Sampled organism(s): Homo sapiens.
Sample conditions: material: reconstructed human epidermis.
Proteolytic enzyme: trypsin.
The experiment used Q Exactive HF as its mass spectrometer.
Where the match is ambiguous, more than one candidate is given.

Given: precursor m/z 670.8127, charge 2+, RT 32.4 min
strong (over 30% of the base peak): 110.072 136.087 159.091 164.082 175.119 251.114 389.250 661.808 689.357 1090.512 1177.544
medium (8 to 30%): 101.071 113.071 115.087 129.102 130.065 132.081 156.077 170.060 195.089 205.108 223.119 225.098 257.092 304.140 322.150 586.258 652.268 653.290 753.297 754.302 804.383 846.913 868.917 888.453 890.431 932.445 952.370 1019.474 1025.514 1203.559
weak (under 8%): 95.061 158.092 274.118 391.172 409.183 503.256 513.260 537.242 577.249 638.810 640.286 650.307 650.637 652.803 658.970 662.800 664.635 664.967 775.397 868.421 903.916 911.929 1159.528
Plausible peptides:
* (+26.02)-HSASQDGQDTIR, probability 80%
Interpreted peaks: 101.071 -> immonium Q; 110.072 -> immonium H; 136.087 -> a1; 158.092 -> y1-NH3; 164.082 -> b1; 175.119 -> y1; 223.119 -> a2; 251.114 -> b2; 304.140 -> b3-H2O; 322.150 -> b3; 389.250 -> y3; 391.172 -> b4-H2O; 409.183 -> b4; 537.242 -> b5; 652.268 -> b6; 661.808 -> prec-H2O²⁺; 689.357 -> y6; 804.383 -> y7; 932.445 -> y8; 952.370 -> b9; 1019.474 -> y9; 1090.512 -> y10; 1159.528 -> y11-H2O; 1177.544 -> y11